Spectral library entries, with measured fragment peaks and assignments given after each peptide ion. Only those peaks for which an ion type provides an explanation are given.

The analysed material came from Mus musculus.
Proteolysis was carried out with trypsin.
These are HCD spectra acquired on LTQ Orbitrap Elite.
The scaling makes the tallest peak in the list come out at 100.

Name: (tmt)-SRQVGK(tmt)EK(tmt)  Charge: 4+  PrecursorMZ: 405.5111
101.071	19	Q immonium
102.055	9	E immonium
112.087	8	R-17 immonium
230.171	94	whole tag
237.156	29	b2(2+)
292.672	8	b3-17(2+)
301.185	11	b3(2+)
317.202	13	b1
376.276	32	y1
431.792	18	y3(2+)
456.277	49	b2-17
460.303	100	y4(2+)
473.304	35	b2
487.306	19	y2-18
505.319	34	y2
509.838	32	y5(2+)
565.352	13	y6-17(2+)
573.867	10	y6(2+)
584.336	31	b3-17
757.456	8	b5
Probability correct: 99%

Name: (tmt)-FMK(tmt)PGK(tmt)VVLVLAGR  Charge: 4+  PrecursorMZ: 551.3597
112.087	13	R-17 immonium
120.081	12	F immonium
158.093	19	y1-17
175.119	46	y1
185.164	6	internal-VL-28
213.160	9	internal-VL
215.114	13	y2-17
230.171	100	whole tag
232.140	7	y2
286.152	13	y3-17
303.177	10	y3
349.245	10	a1
377.239	20	b1
416.262	17	y4
433.272	13	b3(2+)
459.627	5	b6(3+)
492.651	12	b7(3+)
508.279	12	b2
515.333	18	y5
525.675	21	b8(3+)
563.371	23	b9(3+)
596.390	17	b10(3+)
609.402	6	y13(3+)
628.415	22	y6
669.446	30	y11(2+)
727.487	21	y7
823.562	5	internal-PGK(tmt)VVL
826.552	9	y8
944.586	39	b4-18
1337.896	11	y11
Probability correct: 99%

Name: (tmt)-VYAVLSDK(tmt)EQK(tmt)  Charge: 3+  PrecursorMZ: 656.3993
136.076	10	Y immonium
143.118	3	internal-AV-28
171.113	3	internal-AV
230.171	100	whole tag
235.108	7	internal-YA
301.244	25	a1
329.239	30	b1
334.177	6	internal-YAV
376.277	12	y1
464.307	4	a2
492.303	17	b2
495.821	13	y4(2+)
504.334	10	y2
535.345	4	a3
563.340	22	b3
596.854	4	y6(2+)
633.377	8	y3
634.416	3	a4
653.395	5	y7(2+)
662.408	17	b4
702.927	3	y8(2+)
738.446	4	y9(2+)
775.490	7	b5
819.978	7	y10(2+)
862.520	3	b6
977.551	8	b7
1192.690	7	y6
1305.778	6	y7
Probability correct: 99%

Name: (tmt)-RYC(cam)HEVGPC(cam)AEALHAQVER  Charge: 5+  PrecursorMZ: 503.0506
102.055	30	E immonium
110.071	87	H immonium
133.043	15	C(cam) immonium
155.082	13	internal-GP
173.093	15	internal-AE-28
175.120	28	y1
181.109	5	internal-HA-28
200.104	10	internal-AQ
201.088	29	internal-AE
204.081	17	internal-C(cam)A-28
209.105	9	internal-HA
230.097	12	internal-PC(cam)-28
230.171	22	whole tag
232.076	14	internal-C(cam)A
251.151	6	internal-LH
258.092	8	internal-PC(cam)
272.125	13	internal-AEA
282.814	5	b4(3+)
304.160	6	y2
322.188	7	internal-ALH
325.828	6	b5(3+)
337.163	5	internal-HAQ
355.187	8	b3(2+)
361.119	17	internal-C(cam)AE
370.197	36	y6(2+)
403.232	10	y3
415.204	6	b4-17(2+)
423.717	58	b4(2+)
426.739	6	y7(2+)
432.155	8	internal-C(cam)AEA
462.259	7	y8(2+)
479.726	9	b5-17(2+)
488.238	100	b5(2+)
517.773	6	y9-18(2+)
526.779	5	y9(2+)
531.290	23	y4
537.773	23	b6(2+)
562.297	7	y10(2+)
566.284	70	b7(2+)
602.328	70	y5
642.312	6	y11(2+)
692.343	8	b3-17
709.367	6	b3
722.360	5	y6-17
739.387	49	y6
852.464	14	y7
923.508	13	y8
1052.551	7	y9
Probability correct: 99%